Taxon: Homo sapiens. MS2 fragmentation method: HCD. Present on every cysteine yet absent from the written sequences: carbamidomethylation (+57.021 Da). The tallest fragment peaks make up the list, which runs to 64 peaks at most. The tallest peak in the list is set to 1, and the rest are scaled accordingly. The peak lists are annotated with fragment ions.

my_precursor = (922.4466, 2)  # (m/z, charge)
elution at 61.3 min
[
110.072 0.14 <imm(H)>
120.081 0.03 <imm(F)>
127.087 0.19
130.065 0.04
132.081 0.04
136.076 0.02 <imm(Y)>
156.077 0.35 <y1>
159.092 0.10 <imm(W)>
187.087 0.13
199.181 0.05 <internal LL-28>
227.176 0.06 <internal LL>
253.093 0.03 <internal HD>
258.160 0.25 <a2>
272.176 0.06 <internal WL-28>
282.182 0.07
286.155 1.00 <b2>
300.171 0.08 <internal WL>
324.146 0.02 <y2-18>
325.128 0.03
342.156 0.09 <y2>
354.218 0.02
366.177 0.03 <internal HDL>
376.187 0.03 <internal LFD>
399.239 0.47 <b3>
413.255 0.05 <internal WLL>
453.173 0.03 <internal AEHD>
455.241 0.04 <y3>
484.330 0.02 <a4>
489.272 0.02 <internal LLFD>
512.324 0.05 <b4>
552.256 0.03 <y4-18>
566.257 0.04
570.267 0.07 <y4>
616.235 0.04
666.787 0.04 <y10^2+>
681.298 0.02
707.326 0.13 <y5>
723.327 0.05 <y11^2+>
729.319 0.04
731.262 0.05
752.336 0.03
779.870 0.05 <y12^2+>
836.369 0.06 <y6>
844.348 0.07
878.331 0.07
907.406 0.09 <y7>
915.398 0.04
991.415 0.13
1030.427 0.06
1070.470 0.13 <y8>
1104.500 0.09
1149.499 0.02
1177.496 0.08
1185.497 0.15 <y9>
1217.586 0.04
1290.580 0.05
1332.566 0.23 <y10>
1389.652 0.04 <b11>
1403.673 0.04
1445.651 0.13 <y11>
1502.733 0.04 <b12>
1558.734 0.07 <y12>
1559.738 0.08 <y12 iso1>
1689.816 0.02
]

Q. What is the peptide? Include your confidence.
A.
  VWLLFDYAEHDLWH [firm]

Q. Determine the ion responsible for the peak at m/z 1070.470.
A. Peak at m/z 1070.470, assigned y8: the last 8 residues (YAEHDLWH), charge 1+.

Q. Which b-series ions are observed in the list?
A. b2, b3, b4, b11 and b12.